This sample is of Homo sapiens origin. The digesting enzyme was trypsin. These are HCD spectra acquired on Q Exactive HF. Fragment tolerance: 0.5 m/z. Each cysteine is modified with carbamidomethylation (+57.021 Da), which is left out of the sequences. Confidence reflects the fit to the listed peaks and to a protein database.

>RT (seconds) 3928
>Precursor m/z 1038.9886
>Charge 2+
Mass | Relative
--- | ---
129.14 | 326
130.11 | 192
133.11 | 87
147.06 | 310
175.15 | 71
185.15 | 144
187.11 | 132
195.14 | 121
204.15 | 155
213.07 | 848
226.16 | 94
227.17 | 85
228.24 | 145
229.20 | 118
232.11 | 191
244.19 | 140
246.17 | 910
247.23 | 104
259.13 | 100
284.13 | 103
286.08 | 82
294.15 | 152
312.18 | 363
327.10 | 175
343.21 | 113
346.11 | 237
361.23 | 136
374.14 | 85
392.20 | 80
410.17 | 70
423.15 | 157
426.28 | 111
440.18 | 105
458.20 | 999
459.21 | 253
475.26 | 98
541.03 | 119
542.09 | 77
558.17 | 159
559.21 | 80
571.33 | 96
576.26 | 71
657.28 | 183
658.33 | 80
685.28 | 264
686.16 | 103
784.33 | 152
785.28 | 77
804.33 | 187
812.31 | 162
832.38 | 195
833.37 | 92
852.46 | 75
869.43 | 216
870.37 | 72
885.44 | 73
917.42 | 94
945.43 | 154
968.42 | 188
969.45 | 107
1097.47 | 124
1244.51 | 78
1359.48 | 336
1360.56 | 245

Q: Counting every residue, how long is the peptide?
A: 18 residues in total.

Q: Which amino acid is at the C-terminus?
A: Lysine (K)

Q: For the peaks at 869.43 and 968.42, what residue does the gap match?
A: The separation is 98.99, consistent with valine (V) at residue mass 99.07.

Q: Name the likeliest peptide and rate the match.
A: CANETVHGVEFDFIPDVK (prob. 99%)

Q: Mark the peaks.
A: 129.14 y1-H2O | 133.11 a1 | 147.06 y1 | 204.15 a2 | 228.24 y2-H2O | 232.11 b2 | 246.17 y2 | 343.21 y3-H2O | 346.11 b3 | 361.23 y3 | 440.18 y4-H2O | 458.20 y4 | 459.21 y4 isotope | 475.26 b4 | 558.17 b5-H2O | 571.33 y5 | 576.26 b5 | 657.28 b6-H2O | 784.33 a7 | 812.31 b7 | 852.46 b8-NH3 | 869.43 b8 | 870.37 b8 isotope | 968.42 b9 | 969.45 b9 isotope | 1097.47 b10 | 1244.51 b11 | 1359.48 b12 | 1360.56 b12 isotope